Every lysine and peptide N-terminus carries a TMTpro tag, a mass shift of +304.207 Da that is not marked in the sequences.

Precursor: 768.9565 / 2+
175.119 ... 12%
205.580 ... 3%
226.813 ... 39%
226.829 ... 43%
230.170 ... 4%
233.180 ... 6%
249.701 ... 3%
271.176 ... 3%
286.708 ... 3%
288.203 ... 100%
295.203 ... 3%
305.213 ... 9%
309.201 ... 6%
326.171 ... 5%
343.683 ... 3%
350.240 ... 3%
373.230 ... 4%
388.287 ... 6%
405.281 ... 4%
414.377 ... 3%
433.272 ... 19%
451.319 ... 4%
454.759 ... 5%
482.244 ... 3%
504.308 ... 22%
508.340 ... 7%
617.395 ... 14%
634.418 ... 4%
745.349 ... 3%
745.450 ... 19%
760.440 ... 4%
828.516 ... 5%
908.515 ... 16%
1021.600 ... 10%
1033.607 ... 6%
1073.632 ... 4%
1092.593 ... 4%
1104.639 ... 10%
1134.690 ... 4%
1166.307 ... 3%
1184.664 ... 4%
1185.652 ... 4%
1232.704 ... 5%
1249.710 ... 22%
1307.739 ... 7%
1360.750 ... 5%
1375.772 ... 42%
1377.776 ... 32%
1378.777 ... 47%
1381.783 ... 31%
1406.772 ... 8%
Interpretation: QAIQYLLDLR
Est. probability: 0.99
Could also be: nothing close
PTMs: only the fixed ones
Molecular formula: C64[13C]7H118N16[15N]2O19
Calculated monoisotopic mass: 1535.8996 Da
Precursor mass error: -0.8 ppm
Cleavages seen: 9 of 9
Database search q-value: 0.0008
Observed mass: 1535.898 Da
Order not fixed by the main ion series: none
Interpreted peaks: 175.12 -> y1; 271.18 -> y2-NH3; 288.20 -> y2; 305.21 -> whole tag; 405.28 -> a1; 433.27 -> b1; 504.31 -> b2; 617.40 -> b3; 745.45 -> b4; 760.44 -> precursor-NH3++; 908.52 -> b5; 1021.60 -> b6; 1033.61 -> y8; 1104.64 -> y9; 1134.69 -> b7; 1249.71 -> b8

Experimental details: Proteins were digested with trypsin. The peptides were measured on Orbitrap Fusion Lumos.